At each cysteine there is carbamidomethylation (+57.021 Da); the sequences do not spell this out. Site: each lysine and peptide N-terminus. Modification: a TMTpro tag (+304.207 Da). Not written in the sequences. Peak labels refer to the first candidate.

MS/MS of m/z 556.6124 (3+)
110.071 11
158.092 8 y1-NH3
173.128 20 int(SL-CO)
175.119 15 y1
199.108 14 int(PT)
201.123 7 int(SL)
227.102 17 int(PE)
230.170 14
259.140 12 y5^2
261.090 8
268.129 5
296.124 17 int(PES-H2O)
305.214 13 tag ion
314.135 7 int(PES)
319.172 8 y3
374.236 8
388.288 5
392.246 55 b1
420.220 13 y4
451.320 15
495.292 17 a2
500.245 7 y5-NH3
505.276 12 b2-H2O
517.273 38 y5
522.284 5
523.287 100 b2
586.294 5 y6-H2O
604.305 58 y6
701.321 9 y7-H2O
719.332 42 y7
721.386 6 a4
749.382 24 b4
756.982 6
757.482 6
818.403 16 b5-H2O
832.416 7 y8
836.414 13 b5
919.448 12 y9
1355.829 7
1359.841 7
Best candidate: SMPESLDSPTSGR (near certain, 99%)
PTMs: only the fixed ones
Molecular formula: C62[13C]7H115N17[15N]2O26S
Calculated mass: 1666.8157 Da
Explained intensity: 86%
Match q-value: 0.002
Protein match: PDZ and LIM domain protein 5 (PDLIM5, Q96HC4)
Protein positions: 325-337
Taxon: Homo sapiens
Order not shown by the fragments: P3-E4, S11-G12

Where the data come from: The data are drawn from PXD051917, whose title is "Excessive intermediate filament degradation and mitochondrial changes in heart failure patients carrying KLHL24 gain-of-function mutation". Species: Homo sapiens. Digestion of the proteins employed trypsin. The spectra come from Orbitrap Exploris 480, and fragmentation was by HCD.